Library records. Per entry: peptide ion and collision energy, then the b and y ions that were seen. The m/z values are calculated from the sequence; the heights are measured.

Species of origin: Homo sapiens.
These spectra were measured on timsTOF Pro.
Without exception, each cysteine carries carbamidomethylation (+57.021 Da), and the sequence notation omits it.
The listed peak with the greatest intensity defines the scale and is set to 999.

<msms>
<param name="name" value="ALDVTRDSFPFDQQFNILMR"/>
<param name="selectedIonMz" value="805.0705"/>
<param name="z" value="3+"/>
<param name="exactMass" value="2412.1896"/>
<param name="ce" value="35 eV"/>
<mass>1408.7042 1364.6481 1311.6514 1249.6212 1164.5830 1115.0415 1057.5281 1049.5560 1007.9938 1005.5000 997.9839 957.4700 941.4420 921.4975 858.4316 810.8863 793.4389 778.3900 771.3995 746.8570 704.8557 682.8277 656.3293 646.3705 625.3142 582.7952 551.7800 532.3276 525.2817 500.2715 429.7194 419.2435 306.1594 300.1554</mass>
<relInt>54 551 442 460 297 321 702 345 587 696 872 345 575 581 999 472 660 593 224 363 490 599 497 708 454 593 726 176 787 497 369 460 563 745</relInt>
<ion>"y11" "b12" "y10" "b11" "y9" "y18^2" "y17^2" "y8" "y16^2" "b9" "b17^2" "y15^2" "b16^2" "y7" "b8" "b14^2" "y6" "y12^2" "b7" "b13^2" "y11^2" "b12^2" "y10^2" "y5" "b11^2" "y9^2" "b10^2" "y4" "y8^2" "b5" "b8^2" "y3" "y2" "b3"</ion>
</msms>

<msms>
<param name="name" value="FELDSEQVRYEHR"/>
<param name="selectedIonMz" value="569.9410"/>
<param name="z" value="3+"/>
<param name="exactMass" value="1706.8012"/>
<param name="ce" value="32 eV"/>
<mass>780.8737 716.3524 659.8104 602.2969 312.1779 277.1183</mass>
<relInt>755 918 496 429 999 740</relInt>
<ion>"y12^2" "y11^2" "y10^2" "y9^2" "y2" "b2"</ion>
</msms>

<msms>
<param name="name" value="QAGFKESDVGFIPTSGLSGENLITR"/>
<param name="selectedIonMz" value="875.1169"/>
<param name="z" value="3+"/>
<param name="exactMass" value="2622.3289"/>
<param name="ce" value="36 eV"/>
<mass>1344.7118 1279.6317 1247.6591 1166.5476 1146.6113 1059.5793 1019.4792 1002.5579 962.4578 911.4545 889.4738 863.3893 831.4465 802.4418 745.4203 729.4016 688.8459 672.8595 640.3195 616.3777 583.7775 389.2507</mass>
<relInt>318 199 149 343 249 268 234 428 343 418 383 129 358 408 194 437 273 492 800 447 567 999</relInt>
<ion>"y13" "b12" "y12" "b11" "y11" "y10" "b10" "y9" "b9" "b18^2" "y8" "b8" "y16^2" "y7" "y6" "y14^2" "b13^2" "y13^2" "b12^2" "y5" "b11^2" "y3"</ion>
</msms>

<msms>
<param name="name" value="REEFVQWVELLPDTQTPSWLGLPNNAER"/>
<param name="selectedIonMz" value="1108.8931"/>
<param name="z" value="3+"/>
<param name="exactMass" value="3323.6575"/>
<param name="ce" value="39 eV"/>
<mass>1353.6909 1332.6744 1316.6633 1313.1710 1256.6382 1256.6290 1228.1183 1203.5793 1175.6055 1169.6062 1126.0713 1074.5367 1061.5500 986.4942 983.5269 975.4683 948.4659 935.9703 870.4428 821.4172 813.4213 789.3890 763.9037 727.8730 715.3774 700.3373 677.3491 661.3304 658.8353 603.2845 602.2933 562.2620 537.7720 488.2378 304.1616 286.1510</mass>
<relInt>221 299 133 177 37 206 214 251 310 291 70 140 133 306 217 199 328 332 184 328 170 358 277 284 328 428 111 111 999 490 450 262 273 240 243 302</relInt>
<ion>"y12" "y23^2" "b10" "b22^2" "y11" "b21^2" "b20^2" "b9" "y21^2" "y10" "y20^2" "b8" "y19^2" "b16^2" "y9" "b7" "y17^2" "b15^2" "y8" "b13^2" "y7" "b6" "b12^2" "y13^2" "b11^2" "y6" "y12^2" "b5" "b10^2" "y5" "b9^2" "b4" "b8^2" "b7^2" "y2" "b2"</ion>
</msms>

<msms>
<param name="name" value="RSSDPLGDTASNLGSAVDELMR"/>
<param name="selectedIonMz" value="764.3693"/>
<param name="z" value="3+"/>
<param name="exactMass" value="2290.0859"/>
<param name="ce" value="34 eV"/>
<mass>1291.6311 1204.5990 1201.5443 1090.5562 1087.5015 1000.4694 977.4720 929.4323 920.4506 833.4186 828.3846 765.3632 762.3815 729.8446 713.3577 686.3286 663.3130 657.8179 656.3362 646.3192 602.8032 601.2758 548.2861 545.7817 544.2543 543.2521 489.2397 465.2198 446.1994 272.1297</mass>
<relInt>228 210 50 374 141 347 999 242 297 105 141 452 333 370 278 452 342 529 333 283 488 255 347 397 812 484 383 602 465 41</relInt>
<ion>"y12" "y11" "b12" "y10" "b11" "b10" "y9" "b9" "y8" "y7" "b8" "b16^2" "y6" "b15^2" "b7" "b14^2" "y5" "b13^2" "b6" "y12^2" "y11^2" "b12^2" "y4" "y10^2" "b11^2" "b5" "y9^2" "b9^2" "b4" "b5^2"</ion>
</msms>

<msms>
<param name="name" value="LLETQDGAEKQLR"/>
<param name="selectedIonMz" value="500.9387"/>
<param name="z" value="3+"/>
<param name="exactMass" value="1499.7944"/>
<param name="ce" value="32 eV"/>
<mass>1326.6899 1145.5909 916.4847 801.4577 744.4363 694.3624 673.3992 663.8486 637.8204 573.2991 544.3566 458.7460 416.2616</mass>
<relInt>79 333 289 964 868 762 315 79 754 999 202 736 648</relInt>
<ion>"b12" "y10" "y8" "y7" "y6" "y12^2" "y5" "b12^2" "y11^2" "y10^2" "y4" "y8^2" "y3"</ion>
</msms>

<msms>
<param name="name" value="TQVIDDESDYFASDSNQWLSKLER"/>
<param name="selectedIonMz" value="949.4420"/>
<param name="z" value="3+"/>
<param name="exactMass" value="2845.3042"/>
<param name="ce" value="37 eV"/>
<mass>1309.1063 1260.6696 1259.5720 1203.0300 1145.5166 1088.0031 1059.5946 1023.4818 931.5359 840.9207 801.3625 731.8679 672.3199 632.3726 557.2930 442.2660 329.1819 304.1616 230.1135</mass>
<relInt>382 570 735 881 464 400 417 394 282 311 423 540 711 353 999 317 441 546 194</relInt>
<ion>"y22^2" "y10" "y21^2" "y20^2" "y19^2" "y18^2" "y8" "y17^2" "y7" "y14^2" "b7" "y12^2" "b6" "y5" "b5" "b4" "b3" "y2" "b2"</ion>
</msms>